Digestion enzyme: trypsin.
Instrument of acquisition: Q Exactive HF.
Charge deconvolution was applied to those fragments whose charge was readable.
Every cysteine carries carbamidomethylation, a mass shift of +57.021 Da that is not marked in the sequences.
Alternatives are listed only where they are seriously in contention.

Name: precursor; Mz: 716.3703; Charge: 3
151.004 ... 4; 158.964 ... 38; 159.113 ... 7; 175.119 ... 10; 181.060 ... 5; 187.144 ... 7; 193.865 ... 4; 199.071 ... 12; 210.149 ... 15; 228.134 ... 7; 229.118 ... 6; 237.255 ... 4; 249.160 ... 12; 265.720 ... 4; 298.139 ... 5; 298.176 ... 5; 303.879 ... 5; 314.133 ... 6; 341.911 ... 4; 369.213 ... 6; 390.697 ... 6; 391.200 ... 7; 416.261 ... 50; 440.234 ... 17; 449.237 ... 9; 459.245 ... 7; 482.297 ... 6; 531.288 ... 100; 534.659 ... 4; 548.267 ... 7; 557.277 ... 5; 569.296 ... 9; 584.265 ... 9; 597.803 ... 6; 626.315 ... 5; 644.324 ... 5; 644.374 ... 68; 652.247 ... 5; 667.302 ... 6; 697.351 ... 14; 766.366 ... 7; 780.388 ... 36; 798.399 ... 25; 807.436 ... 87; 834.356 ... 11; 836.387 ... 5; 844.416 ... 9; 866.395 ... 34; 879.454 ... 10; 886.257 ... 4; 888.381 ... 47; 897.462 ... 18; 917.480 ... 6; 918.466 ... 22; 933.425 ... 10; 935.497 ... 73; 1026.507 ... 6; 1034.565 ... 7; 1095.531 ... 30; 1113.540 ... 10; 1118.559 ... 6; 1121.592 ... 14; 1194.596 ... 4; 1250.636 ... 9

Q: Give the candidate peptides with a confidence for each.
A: LPDTAAGATVESVQYLN(+0.98)GIAR, 98%

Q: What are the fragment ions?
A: y1 = 175.119 | int(VQ) = 228.134 | int(VE) = 229.118 | a3 = 298.176 | int(PDT) = 314.133 | int(VQY) = 391.200 | y4 = 416.261 | y5 = 531.288 | b6 = 569.296 | b7 = 626.315 | y6 = 644.374 | b8 = 697.351 | b9-18 = 780.388 | b9 = 798.399 | y7 = 807.436 | b10-18 = 879.454 | b10 = 897.462 | y8-17 = 918.466 | y8 = 935.497 | b11 = 1026.507 | y9 = 1034.565 | b12-18 = 1095.531 | b12 = 1113.540 | y10 = 1121.592 | b13-18 = 1194.596 | y11 = 1250.636

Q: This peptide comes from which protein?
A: Putative rhomboid family protein (NVIE_029200, A0A060HNY9), residues 310 to 330.

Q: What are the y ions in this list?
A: y1, y4, y5, y6, y7, y8, y9, y10 and y11.

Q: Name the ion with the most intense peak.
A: m/z 531.288 is identified as y5, representing the last 5 residues (NGIAR), charge 1+.

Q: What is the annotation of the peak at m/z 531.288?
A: m/z 531.288 = y5; the last 5 residues (NGIAR), charge 1+.